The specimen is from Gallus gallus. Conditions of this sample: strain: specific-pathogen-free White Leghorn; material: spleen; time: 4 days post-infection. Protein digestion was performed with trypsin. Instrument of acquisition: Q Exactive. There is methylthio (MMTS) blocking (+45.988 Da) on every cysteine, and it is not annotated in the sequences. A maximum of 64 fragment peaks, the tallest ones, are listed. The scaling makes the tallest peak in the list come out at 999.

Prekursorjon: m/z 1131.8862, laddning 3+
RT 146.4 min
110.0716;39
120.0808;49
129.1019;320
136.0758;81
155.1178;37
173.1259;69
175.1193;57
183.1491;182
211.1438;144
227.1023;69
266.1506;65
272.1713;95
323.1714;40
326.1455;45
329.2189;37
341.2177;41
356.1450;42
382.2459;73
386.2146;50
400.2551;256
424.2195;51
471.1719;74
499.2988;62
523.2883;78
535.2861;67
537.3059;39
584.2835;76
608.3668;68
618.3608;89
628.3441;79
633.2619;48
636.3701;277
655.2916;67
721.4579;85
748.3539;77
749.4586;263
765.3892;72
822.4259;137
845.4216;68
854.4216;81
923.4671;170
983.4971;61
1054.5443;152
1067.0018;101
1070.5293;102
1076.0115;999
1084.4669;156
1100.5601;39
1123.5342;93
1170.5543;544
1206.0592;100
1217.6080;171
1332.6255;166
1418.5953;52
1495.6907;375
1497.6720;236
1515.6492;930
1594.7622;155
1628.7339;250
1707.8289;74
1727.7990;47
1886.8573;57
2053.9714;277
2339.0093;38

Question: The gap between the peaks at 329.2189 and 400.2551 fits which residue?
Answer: Observed difference: 71.0362. Matching residue: alanine (A). Residue mass: 71.0371.

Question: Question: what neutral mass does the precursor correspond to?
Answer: It comes to 3392.637 Da, via (m/z − 1.00728) × 3.

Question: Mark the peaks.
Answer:
175.1193,y1 +R
272.1713,y2 +P
386.2146,y3 +N
499.2988,y4 +L
628.3441,y5 +E
765.3892,y6 +H
822.4259,y7 +G
923.4671,y8 +T
1070.5293,y9 +F
1217.6080,y10 +F
1332.6255,y11 +D
1495.6907,y12 +Y
748.3539,y12(2+)
1594.7622,y13 +V
1707.8289,y14 +L
854.4216,y14(2+)
1170.5543,y21(2+)
1206.0592,y22(2+) +A
1497.6720,y27(2+)
329.2189,b3 +SLK
400.2551,b4 +A
983.4971,b9
1054.5443,b10 +A
845.4216,y14-H2O(2+)
382.2459,b4-H2O
173.1259,a2
227.1023,int. PE
326.1455,int. PGGN
356.1450,int. PEE
471.1719,int. PEED
655.2916,int. PEEDLA
110.0716,immonium H
120.0808,immonium F
136.0758,immonium Y

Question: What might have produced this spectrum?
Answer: SLKAPEEDLAPGGNSGYLVYDFFTGHELNPR [near certain]
Probable co-eluting peptide: LPPAGTVLPNGYPCYLSGWGR (2+), giving b2 211.1438, b6 537.3059, b7 636.3701, b8 749.4586, y9 1084.4669, y12 1418.5953, y13 1515.6492, y14 1628.7339, y15 1727.7990, y19 2053.9714